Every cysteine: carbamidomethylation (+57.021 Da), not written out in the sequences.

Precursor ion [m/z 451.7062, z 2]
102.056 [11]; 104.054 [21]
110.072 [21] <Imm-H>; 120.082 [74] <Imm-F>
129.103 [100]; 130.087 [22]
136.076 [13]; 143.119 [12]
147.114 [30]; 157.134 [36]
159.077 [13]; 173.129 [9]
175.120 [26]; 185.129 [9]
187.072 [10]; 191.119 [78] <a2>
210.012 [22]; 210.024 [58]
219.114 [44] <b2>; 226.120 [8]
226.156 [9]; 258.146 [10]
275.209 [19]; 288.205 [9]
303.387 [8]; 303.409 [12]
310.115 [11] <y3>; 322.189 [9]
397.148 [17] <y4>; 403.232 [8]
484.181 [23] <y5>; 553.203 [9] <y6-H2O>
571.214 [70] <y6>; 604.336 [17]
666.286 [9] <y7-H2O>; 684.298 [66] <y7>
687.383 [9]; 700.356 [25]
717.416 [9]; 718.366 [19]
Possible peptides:
* AFLSSSGD[-18.0106]H, 0.80

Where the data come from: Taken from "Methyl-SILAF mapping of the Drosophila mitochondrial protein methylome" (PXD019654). Source organism: Drosophila melanogaster. Protease: trypsin. Ions fragmented via HCD.